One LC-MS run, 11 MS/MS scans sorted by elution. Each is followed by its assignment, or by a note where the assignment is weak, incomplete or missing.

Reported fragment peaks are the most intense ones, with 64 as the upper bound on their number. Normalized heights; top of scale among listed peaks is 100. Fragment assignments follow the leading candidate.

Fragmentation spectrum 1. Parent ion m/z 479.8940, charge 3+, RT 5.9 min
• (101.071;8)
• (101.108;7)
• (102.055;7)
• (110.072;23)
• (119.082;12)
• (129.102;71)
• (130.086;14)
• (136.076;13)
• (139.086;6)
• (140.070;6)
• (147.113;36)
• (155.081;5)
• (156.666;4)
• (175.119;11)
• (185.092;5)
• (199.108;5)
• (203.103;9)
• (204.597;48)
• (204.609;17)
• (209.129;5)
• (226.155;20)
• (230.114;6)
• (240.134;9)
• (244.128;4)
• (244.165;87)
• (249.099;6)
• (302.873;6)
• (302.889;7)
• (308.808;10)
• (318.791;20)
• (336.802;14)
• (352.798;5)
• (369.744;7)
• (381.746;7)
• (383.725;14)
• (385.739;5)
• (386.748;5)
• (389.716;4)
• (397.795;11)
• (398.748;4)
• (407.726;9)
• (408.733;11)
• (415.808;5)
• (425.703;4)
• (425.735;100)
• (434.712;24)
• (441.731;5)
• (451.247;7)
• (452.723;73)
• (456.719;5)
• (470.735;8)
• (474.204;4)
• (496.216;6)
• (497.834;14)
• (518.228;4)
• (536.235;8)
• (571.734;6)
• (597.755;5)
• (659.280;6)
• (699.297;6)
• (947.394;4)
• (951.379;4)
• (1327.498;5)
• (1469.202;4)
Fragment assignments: {"101.071": "immonium Q", "101.108": "immonium K", "102.055": "immonium E", "110.072": "immonium H", "129.102": "y1-H2O", "130.086": "y1-NH3", "136.076": "immonium Y", "147.113": "y1", "226.155": "y2-H2O", "230.114": "b2", "244.165": "y2", "496.216": "b4", "536.235": "internal-YEKD", "597.755": "b9²⁺", "659.280": "b5", "951.379": "b7"}
Top hit: TQQ[+0.9840]HYYEKDPK
Match probability: 0.85
Also possible: TQ[+0.9840]QHYYEKDPK, 0.10
Positional isomers that this scan does not fully resolve.
Share of listed intensity explained: 36%; Precursor neutral mass: 1436.660 Da

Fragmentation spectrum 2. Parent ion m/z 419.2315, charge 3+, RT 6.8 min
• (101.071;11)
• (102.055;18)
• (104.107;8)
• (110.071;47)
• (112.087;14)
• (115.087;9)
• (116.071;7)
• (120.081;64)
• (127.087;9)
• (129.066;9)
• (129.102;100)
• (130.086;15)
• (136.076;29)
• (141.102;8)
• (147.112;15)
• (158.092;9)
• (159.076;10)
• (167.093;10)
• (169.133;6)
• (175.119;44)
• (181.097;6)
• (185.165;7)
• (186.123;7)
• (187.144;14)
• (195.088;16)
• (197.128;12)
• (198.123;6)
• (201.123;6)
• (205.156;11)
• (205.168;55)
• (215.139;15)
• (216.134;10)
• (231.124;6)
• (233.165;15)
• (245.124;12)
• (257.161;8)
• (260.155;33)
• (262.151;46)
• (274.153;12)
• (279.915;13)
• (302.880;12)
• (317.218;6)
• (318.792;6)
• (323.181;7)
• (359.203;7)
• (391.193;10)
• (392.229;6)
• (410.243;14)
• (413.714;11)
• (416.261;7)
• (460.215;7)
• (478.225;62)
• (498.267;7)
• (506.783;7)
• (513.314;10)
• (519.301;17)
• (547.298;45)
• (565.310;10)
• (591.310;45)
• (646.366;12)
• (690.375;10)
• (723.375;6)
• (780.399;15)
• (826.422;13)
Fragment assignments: {"102.055": "a1", "110.071": "immonium H", "112.087": "immonium R-NH3", "158.092": "y1-NH3", "175.119": "y1", "215.139": "a2", "245.124": "y2-NH3", "262.151": "y2", "274.153": "b5-H2O²⁺", "323.181": "internal-KGH", "391.193": "y3", "410.243": "b4-H2O", "460.215": "y4-H2O", "478.225": "y4", "498.267": "y9-NH3²⁺", "506.783": "y9²⁺", "547.298": "b5-H2O", "565.310": "b5", "591.310": "y5", "646.366": "b6-H2O", "690.375": "y6"}
Top hit: ELKGHVISESR as its M+1 isotope
Match probability: 0.99
Share of listed intensity explained: 41%; Taxon: Mus musculus; Precursor neutral mass: 1254.673 Da (M+1 peak)

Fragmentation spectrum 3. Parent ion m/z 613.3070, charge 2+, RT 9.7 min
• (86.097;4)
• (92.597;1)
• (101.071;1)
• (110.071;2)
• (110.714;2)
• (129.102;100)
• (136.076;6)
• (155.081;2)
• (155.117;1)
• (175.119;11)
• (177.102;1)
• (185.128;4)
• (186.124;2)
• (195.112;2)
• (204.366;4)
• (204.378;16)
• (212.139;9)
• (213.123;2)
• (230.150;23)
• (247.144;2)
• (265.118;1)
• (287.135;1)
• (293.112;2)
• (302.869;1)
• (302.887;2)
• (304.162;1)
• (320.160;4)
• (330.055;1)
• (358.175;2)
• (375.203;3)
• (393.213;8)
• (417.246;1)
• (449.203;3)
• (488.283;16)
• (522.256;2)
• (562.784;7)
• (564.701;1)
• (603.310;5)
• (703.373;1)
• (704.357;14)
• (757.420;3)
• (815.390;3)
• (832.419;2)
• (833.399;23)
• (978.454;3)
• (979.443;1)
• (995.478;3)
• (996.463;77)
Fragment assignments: {"86.097": "immonium L/I", "136.076": "immonium Y", "175.119": "y1", "185.128": "internal-AI", "212.139": "b2-H2O", "213.123": "b2-NH3", "230.150": "b2", "265.118": "internal-YE-CO", "287.135": "y2-NH3", "293.112": "internal-YE", "304.162": "y2", "375.203": "b3-H2O", "393.213": "b3", "417.246": "y3", "488.283": "y4", "522.256": "b4", "562.784": "y9²⁺", "603.310": "y5", "704.357": "y6", "815.390": "y7-H2O", "833.399": "y7", "978.454": "y8-H2O", "979.443": "y8-NH3", "996.463": "y8"}
Top hit: TKYETDAIQ[+0.9840]R
Match probability: 0.99
Share of listed intensity explained: 59%; Precursor neutral mass: 1224.599 Da

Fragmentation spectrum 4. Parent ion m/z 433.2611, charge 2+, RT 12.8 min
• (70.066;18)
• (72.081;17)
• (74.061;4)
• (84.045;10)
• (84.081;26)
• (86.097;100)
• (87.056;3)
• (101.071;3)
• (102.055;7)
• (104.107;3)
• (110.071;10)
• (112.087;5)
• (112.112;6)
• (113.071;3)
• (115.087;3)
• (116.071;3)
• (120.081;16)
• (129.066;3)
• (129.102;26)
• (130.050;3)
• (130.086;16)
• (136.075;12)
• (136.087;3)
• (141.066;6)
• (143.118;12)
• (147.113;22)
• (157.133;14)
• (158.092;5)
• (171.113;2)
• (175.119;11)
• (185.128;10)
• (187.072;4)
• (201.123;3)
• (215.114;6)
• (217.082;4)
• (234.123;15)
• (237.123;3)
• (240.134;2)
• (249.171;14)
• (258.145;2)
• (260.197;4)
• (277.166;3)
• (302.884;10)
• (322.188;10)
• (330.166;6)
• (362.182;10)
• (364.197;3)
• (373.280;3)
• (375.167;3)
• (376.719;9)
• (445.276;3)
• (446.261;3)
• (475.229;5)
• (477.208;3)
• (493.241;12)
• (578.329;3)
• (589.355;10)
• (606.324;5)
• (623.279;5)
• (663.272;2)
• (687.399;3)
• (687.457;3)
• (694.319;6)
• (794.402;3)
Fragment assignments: {"84.045": "immonium E-H2O", "84.081": "immonium K-NH3", "86.097": "immonium L/I", "102.055": "immonium E", "110.071": "immonium H", "112.112": "a1", "129.102": "y1-H2O", "130.086": "y1-NH3", "147.113": "y1", "249.171": "a2", "260.197": "y2", "277.166": "b2", "330.166": "internal-SEI", "364.197": "b3", "373.280": "y3", "475.229": "b4-H2O", "493.241": "b4", "578.329": "a5", "589.355": "y5", "606.324": "b5"}
Top hit: [+26.0157]-IHSEILK
Match probability: 0.85
Share of listed intensity explained: 52%; Precursor neutral mass: 864.508 Da

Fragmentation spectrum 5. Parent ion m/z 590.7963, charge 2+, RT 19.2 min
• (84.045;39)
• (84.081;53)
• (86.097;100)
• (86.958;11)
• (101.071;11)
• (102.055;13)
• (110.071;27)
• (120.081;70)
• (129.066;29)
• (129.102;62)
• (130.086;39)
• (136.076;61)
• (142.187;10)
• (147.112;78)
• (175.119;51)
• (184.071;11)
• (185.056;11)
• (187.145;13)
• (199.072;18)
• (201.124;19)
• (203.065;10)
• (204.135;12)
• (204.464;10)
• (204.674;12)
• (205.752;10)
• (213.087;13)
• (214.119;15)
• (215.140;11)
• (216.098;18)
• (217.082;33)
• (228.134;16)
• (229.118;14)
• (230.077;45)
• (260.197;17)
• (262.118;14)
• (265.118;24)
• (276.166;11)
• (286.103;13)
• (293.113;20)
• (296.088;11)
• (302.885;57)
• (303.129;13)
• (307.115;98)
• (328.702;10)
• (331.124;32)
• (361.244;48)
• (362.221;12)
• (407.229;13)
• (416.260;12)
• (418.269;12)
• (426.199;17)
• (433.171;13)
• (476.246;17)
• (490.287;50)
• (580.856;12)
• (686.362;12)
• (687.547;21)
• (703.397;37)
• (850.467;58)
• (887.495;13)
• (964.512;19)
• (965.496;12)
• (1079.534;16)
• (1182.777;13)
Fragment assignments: {"84.045": "immonium E-H2O", "84.081": "immonium K-NH3", "86.097": "immonium L/I", "102.055": "immonium E", "120.081": "immonium F", "129.102": "y1-H2O", "130.086": "y1-NH3", "147.112": "y1", "199.072": "b2-H2O", "217.082": "b2", "260.197": "y2", "303.129": "a3", "331.124": "b3", "361.244": "y3", "490.287": "y4", "703.397": "y6", "850.467": "y7", "964.512": "y8", "1079.534": "y9"}
Top hit: TN[+0.9840]NFNVETLK
Match probability: 0.55
Also possible: TNN[+0.9840]FNVETLK, 0.45
Positional isomers that this scan does not fully resolve.
Precursor neutral mass: 1179.578 Da

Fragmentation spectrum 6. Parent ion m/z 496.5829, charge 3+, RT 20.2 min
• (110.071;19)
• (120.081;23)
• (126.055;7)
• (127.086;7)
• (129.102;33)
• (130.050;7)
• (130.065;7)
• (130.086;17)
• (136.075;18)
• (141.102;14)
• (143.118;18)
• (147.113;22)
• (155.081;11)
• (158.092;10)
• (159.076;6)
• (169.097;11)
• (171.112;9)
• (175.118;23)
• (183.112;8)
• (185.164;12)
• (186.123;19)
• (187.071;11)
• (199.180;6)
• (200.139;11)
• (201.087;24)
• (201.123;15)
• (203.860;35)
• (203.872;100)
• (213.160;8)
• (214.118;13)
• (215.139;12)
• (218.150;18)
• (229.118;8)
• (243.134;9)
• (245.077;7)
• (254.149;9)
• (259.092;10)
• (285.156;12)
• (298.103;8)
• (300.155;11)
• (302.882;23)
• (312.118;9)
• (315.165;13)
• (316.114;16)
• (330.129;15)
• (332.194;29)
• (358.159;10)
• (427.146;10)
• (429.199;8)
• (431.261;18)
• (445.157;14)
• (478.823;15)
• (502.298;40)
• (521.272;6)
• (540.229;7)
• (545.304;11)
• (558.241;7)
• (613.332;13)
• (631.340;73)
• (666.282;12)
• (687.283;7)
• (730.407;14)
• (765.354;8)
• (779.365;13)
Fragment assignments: {"129.102": "y1-H2O", "130.086": "y1-NH3", "147.113": "y1", "200.139": "y2-H2O", "201.123": "y2-NH3", "215.139": "a2", "218.150": "y2", "243.134": "b2", "285.156": "internal-AVN", "300.155": "internal-EAV", "312.118": "internal-AEE-H2O", "315.165": "y3-NH3", "316.114": "internal-Q[+0.9840]DA", "330.129": "internal-AEE", "332.194": "y3", "358.159": "b3", "429.199": "b4", "431.261": "y4", "445.157": "internal-Q[+0.9840]DAE", "502.298": "y5", "540.229": "b5-H2O", "558.241": "b5", "613.332": "y6-H2O", "631.340": "y6", "687.283": "b6", "730.407": "y7"}
Top hit: LQ[+0.9840]DAEEAVEAVNAK
Match probability: 0.90
Share of listed intensity explained: 44%; Precursor neutral mass: 1486.727 Da

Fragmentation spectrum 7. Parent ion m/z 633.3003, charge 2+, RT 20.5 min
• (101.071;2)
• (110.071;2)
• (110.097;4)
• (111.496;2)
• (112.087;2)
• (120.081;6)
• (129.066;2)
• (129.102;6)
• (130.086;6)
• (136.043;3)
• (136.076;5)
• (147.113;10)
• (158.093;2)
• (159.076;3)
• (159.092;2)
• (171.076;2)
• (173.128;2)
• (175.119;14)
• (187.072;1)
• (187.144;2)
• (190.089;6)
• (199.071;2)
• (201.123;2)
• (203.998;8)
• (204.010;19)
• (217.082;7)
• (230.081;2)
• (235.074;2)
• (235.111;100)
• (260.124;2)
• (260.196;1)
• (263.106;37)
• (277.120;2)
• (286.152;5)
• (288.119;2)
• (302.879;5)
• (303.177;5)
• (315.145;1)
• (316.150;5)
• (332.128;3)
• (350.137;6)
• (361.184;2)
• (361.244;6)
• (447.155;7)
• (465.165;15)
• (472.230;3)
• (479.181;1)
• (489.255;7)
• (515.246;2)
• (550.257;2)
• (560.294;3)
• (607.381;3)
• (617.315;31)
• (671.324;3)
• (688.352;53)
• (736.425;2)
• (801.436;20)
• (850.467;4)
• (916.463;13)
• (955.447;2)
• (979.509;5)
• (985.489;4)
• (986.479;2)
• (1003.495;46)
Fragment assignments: {"101.071": "immonium Q", "112.087": "immonium R-NH3", "129.066": "internal-AG", "136.043": "a1", "158.093": "y1-NH3", "159.092": "immonium W", "175.119": "y1", "235.111": "a2", "263.106": "b2", "286.152": "y2-NH3", "303.177": "y2", "315.145": "internal-WQ", "316.150": "internal-SDI", "332.128": "b3-H2O", "350.137": "b3", "447.155": "b4-H2O", "465.165": "b4", "472.230": "y3-NH3", "489.255": "y3", "560.294": "y4", "617.315": "y5", "671.324": "y6-NH3", "688.352": "y6", "801.436": "y7", "916.463": "y8", "985.489": "y9-H2O", "1003.495": "y9"}
Top hit: M[+31.9898]VSDIAGAWQR
Match probability: 0.85
Share of listed intensity explained: 74%; Taxon: Mus musculus; Precursor neutral mass: 1264.586 Da

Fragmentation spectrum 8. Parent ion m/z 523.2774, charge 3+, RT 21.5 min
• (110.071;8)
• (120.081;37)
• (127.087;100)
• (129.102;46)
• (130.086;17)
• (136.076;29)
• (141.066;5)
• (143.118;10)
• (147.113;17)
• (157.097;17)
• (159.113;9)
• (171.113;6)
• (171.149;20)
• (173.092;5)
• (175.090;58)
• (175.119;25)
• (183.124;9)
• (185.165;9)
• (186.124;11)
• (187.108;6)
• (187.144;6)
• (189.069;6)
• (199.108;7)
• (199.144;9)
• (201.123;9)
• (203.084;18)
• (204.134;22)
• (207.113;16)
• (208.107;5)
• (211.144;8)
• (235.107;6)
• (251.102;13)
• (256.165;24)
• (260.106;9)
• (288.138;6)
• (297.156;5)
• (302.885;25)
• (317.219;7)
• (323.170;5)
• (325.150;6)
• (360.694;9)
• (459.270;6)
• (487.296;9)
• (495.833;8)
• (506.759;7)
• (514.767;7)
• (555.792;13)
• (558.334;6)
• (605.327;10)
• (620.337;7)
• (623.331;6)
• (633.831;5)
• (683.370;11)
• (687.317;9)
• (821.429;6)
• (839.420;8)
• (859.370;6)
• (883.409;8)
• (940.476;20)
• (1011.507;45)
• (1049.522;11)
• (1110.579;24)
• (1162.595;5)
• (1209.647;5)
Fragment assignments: {"129.102": "y1-H2O", "130.086": "y1-NH3", "147.113": "y1", "159.113": "y3²⁺", "175.090": "a2", "186.124": "y2-H2O", "187.108": "y2-NH3", "203.084": "b2", "204.134": "y2", "256.165": "internal-GVV", "260.106": "b3", "288.138": "internal-MGV", "317.219": "y3", "555.792": "y11²⁺", "605.327": "y12²⁺", "683.370": "y14²⁺", "839.420": "y8", "940.476": "y9", "1011.507": "y10", "1110.579": "y11", "1209.647": "y12"}
Top hit: AMGVVVATGVNTEIGK + a sodium ion in place of a proton (+21.982 Da) (site open)
Match probability: 0.90
Taxon: Mus musculus; Precursor neutral mass: 1566.810 Da

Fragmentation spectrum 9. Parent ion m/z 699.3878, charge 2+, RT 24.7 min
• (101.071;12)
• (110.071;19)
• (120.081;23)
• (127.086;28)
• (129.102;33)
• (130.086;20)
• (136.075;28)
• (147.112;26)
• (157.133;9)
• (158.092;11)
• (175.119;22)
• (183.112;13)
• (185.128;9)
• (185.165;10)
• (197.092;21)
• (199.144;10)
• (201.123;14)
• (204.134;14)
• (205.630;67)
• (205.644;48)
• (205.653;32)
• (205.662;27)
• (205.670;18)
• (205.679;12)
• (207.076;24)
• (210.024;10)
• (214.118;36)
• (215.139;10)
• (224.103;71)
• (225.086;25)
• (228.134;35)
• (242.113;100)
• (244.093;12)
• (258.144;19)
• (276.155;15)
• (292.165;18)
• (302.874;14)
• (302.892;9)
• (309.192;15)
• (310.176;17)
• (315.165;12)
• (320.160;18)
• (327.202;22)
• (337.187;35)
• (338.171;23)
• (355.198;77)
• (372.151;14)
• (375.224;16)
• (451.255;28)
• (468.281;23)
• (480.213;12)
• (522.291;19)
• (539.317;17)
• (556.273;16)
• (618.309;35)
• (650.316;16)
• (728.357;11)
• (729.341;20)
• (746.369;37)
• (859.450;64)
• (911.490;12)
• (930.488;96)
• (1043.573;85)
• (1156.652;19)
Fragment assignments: {"101.071": "immonium Q", "127.086": "a1", "129.102": "y1-H2O", "130.086": "y1-NH3", "147.112": "y1", "157.133": "internal-LA-CO", "183.112": "internal-SI-H2O", "185.128": "internal-LA", "201.123": "internal-SI", "214.118": "a2", "224.103": "b2-H2O", "225.086": "b2-NH3", "242.113": "b2", "244.093": "internal-NE", "258.144": "y2-H2O", "276.155": "y2", "327.202": "a3", "337.187": "b3-H2O", "338.171": "b3-NH3", "355.198": "b3", "372.151": "internal-QNE", "375.224": "y3", "451.255": "b4-NH3", "468.281": "b4", "522.291": "y9²⁺", "539.317": "b5", "618.309": "y5", "728.357": "y6-H2O", "729.341": "y6-NH3", "746.369": "y6", "859.450": "y7", "930.488": "y8", "1043.573": "y9", "1156.652": "y10"}
Top hit: [+26.0157]-QSILAIQNEVEK
Match probability: 0.85
Share of listed intensity explained: 64%; Taxon: Mus musculus; Precursor neutral mass: 1396.761 Da

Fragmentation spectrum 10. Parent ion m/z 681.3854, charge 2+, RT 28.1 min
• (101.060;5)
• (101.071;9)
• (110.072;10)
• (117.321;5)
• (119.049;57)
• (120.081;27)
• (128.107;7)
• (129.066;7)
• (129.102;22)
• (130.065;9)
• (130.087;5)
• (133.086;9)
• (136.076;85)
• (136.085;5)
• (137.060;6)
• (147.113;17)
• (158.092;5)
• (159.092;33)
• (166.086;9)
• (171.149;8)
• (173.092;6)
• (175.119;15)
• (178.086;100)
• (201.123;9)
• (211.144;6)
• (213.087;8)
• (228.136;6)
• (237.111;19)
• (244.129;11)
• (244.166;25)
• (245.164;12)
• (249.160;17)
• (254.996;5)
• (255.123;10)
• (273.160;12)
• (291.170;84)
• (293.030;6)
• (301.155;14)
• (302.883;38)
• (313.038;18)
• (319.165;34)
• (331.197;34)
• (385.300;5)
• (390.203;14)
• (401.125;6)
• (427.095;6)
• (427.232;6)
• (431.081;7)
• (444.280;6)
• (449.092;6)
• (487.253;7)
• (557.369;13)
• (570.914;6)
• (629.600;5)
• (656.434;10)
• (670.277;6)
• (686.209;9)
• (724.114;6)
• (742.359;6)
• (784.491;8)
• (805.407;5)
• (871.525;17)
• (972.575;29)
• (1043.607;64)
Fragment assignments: {"101.071": "immonium Q", "129.102": "y1-H2O", "130.087": "y1-NH3", "136.076": "immonium Y", "147.113": "y1", "173.092": "internal-AT", "178.086": "a1", "201.123": "internal-LS", "228.136": "internal-QV", "244.166": "y2", "291.170": "a2", "301.155": "b2-H2O", "319.165": "b2", "331.197": "y3", "390.203": "b3", "444.280": "y4", "557.369": "y5", "656.434": "y6", "784.491": "y7", "805.407": "b7", "871.525": "y8", "972.575": "y9", "1043.607": "y10"}
Top hit: [+42.0106]-YLATSQVLLSPK
Match probability: 0.80
Precursor neutral mass: 1360.756 Da

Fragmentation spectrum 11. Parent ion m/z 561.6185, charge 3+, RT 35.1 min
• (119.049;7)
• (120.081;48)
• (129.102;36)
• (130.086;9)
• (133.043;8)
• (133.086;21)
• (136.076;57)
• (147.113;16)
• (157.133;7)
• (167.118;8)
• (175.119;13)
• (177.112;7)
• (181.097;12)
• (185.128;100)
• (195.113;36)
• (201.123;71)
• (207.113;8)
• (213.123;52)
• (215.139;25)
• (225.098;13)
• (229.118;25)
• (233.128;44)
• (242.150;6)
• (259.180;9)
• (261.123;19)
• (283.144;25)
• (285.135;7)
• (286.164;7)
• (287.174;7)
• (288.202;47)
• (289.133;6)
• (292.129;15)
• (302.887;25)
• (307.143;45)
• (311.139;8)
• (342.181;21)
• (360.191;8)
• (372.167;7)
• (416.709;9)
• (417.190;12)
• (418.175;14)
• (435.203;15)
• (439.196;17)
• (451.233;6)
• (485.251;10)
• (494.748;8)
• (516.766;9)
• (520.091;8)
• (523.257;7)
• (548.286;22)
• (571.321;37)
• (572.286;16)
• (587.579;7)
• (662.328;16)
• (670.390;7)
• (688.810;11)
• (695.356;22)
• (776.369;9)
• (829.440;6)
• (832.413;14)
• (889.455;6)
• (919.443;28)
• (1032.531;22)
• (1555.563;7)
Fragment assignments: {"120.081": "immonium F", "129.102": "y1-H2O", "130.086": "y1-NH3", "133.043": "immonium C(cam)", "136.076": "immonium Y", "147.113": "y1", "185.128": "a2", "195.113": "b2-H2O", "201.123": "internal-LS", "213.123": "b2", "225.098": "internal-SH", "242.150": "internal-QL", "283.144": "internal-FY-CO", "285.135": "internal-HF", "289.133": "y2-H2O", "292.129": "internal-YQ", "307.143": "y2", "311.139": "internal-FY", "342.181": "b3-H2O", "360.191": "b3", "372.167": "internal-SHF", "416.709": "y6²⁺", "417.190": "y3-H2O", "418.175": "y3-NH3", "435.203": "y3", "439.196": "internal-FYQ", "485.251": "internal-LSHF", "494.748": "b8²⁺", "516.766": "y8²⁺", "523.257": "b4", "548.286": "y4", "572.286": "y9-NH3²⁺", "662.328": "y10²⁺", "695.356": "y5", "832.413": "y6", "919.443": "y7", "1032.531": "y8"}
Top hit: [+26.0157]-VSFYQLSHFLQC[+57.0215]K
Match probability: 0.85
Share of listed intensity explained: 68%; Taxon: Mus musculus; Precursor neutral mass: 1681.834 Da

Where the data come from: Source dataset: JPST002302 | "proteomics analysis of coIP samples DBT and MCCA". Origin (species): Mus musculus. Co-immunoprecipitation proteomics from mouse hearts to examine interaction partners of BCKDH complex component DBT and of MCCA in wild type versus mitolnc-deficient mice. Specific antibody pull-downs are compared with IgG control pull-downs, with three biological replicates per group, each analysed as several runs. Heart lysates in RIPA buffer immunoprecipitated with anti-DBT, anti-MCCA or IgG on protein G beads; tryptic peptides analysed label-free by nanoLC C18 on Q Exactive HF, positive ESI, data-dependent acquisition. Protein digestion was performed with trypsin. MS/MS fragmentation: HCD.